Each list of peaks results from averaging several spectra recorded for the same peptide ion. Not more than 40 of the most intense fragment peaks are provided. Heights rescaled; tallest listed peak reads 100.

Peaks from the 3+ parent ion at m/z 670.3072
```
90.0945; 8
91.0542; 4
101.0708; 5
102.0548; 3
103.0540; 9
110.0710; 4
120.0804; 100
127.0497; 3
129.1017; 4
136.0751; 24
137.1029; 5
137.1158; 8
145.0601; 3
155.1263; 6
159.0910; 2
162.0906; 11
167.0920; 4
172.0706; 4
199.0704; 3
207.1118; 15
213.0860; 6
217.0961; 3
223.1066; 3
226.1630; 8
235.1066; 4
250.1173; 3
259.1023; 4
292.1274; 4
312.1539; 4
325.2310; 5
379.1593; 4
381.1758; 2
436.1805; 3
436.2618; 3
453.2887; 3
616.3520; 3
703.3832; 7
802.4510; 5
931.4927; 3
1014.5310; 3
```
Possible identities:
1) FSGNYGNM(+57.02)T(+57.02)EVSYQVAK (0.50)
2) FSGNYGNMT(+57.02)E(+57.02)VSYQVAK (0.10)
Localization is not certain.
Peak annotations, assuming the first:
```
90.0945; 8 (none)
91.0542; 4 (none)
101.0708; 5 (imm. Q)
102.0548; 3 (imm. E)
103.0540; 9 (none)
110.0710; 4 (none)
120.0804; 100 (imm. F)
127.0497; 3 (int SG-H2O)
129.1017; 4 (y1-H2O+)
136.0751; 24 (imm. Y)
137.1029; 5 (none)
137.1158; 8 (none)
145.0601; 3 (int SG)
155.1263; 6 (none)
159.0910; 2 (none)
162.0906; 11 (none)
167.0920; 4 (none)
172.0706; 4 (int GN)
199.0704; 3 (none)
207.1118; 15 (a2+)
213.0860; 6 (none)
217.0961; 3 (b2-H2O+)
223.1066; 3 (none)
226.1630; 8 (none)
235.1066; 4 (b2+)
250.1173; 3 (none)
259.1023; 4 (int SGN)
292.1274; 4 (b3+)
312.1539; 4 (none)
325.2310; 5 (none)
379.1593; 4 (int SYQ)
381.1758; 2 (none)
436.1805; 3 (none)
436.2618; 3 (none)
453.2887; 3 (none)
616.3520; 3 (none)
703.3832; 7 (none)
802.4510; 5 (none)
931.4927; 3 (none)
1014.5310; 3 (none)
```

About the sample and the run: The material is from Escherichia coli. The spectra were recorded with HCD fragmentation.